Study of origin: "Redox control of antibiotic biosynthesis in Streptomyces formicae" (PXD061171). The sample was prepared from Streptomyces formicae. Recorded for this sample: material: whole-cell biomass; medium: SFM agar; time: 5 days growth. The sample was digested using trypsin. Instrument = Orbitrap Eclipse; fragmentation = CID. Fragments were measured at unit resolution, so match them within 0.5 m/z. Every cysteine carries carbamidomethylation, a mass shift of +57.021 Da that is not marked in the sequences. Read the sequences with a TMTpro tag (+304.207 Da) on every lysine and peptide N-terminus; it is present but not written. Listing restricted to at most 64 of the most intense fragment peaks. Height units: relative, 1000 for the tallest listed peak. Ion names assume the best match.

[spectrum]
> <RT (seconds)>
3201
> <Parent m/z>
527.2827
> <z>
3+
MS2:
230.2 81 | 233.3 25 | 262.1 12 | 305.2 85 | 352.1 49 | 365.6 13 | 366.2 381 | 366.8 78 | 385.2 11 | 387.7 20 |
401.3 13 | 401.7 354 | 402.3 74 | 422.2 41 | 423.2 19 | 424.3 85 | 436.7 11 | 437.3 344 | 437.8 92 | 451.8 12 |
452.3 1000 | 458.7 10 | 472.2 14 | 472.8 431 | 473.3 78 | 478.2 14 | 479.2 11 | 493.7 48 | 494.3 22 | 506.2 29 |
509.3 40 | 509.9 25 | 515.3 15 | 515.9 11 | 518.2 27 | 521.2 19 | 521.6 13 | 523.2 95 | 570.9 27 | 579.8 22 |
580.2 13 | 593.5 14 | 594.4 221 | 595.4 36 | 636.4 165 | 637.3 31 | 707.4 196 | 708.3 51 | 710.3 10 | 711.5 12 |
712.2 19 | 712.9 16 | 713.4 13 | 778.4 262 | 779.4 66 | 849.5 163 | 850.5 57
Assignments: 366.2 is b(4)++ | 401.7 is b(5)++ | 422.2 is y(3) | 424.3 is a(1) | 437.3 is b(6)++ | 452.3 is b(1) | 472.8 is b(7)++ | 493.7 is y(9)++ | 506.2 is y(4)-NH3 | 523.2 is y(4) | 570.9 is b(9)-H2O++ | 594.4 is b(3) | 595.4 is b(3) isotope | 636.4 is y(5) | 637.3 is y(5) isotope | 707.4 is y(6) | 708.3 is y(6) isotope | 778.4 is y(7) | 779.4 is y(7) isotope | 849.5 is y(8) | 850.5 is y(8) isotope
Suggested sequence: FAAHAAAITCSR
Match probability: 99%
Mods: only the fixed ones
Chemical formula: C62[13C]7H111N19[15N]2O19S
Share of listed intensity explained: 80%
Backbone bonds with an ion: 8 of 11
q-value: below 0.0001
From protein: Fructokinase (KY5_1884, A0A291Q5M0)
Protein positions: 291-302
Precursor neutral mass: 1578.826 Da
Order not fixed by the main ion series: C10-R12